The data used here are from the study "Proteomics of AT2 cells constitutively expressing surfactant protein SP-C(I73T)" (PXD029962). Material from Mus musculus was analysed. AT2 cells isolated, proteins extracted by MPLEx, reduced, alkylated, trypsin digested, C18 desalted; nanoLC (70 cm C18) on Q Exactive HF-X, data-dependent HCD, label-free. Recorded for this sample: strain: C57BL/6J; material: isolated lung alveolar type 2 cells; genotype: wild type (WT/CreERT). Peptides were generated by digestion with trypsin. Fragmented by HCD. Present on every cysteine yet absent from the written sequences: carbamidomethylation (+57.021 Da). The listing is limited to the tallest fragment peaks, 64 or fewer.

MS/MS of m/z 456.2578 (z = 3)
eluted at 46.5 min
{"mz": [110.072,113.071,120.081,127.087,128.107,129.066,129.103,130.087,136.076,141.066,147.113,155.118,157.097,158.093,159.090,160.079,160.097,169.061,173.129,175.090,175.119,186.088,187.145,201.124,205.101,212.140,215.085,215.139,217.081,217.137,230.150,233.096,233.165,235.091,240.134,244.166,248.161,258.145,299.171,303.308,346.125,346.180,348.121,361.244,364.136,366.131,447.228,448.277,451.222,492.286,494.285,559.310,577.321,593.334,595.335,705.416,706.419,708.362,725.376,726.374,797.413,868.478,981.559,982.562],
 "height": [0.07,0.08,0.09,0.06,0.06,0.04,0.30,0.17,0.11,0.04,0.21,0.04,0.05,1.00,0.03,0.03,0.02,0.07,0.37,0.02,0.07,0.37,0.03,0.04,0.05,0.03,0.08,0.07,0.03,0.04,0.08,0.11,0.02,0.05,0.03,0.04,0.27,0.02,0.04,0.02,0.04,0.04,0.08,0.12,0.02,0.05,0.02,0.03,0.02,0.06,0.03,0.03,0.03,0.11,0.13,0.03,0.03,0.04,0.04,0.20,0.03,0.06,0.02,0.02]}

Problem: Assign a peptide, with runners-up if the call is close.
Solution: TVGQLYKESLTK (0.99)

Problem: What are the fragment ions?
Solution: 129.10: y1-H2O; 130.09: y1-NH3; 136.08: imm(Y); 147.11: y1; 173.13: a2; 201.12: b2; 230.15: a3; 240.13: b3-H2O; 248.16: y2; 258.15: b3; 299.17: int. GQL; 361.24: y3; 448.28: y4; 559.31: y5-H2O; 577.32: y5; 705.42: y6; 868.48: y7; 981.56: y8; 982.56: y8 13C

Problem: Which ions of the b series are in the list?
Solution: b2 and b3.

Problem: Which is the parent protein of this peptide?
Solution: Myosin-10 (Myh10, Q61879), residues 652 to 663.

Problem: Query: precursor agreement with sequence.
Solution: The theoretical value, m/z 456.2574, yields a relative error of +0.9 ppm.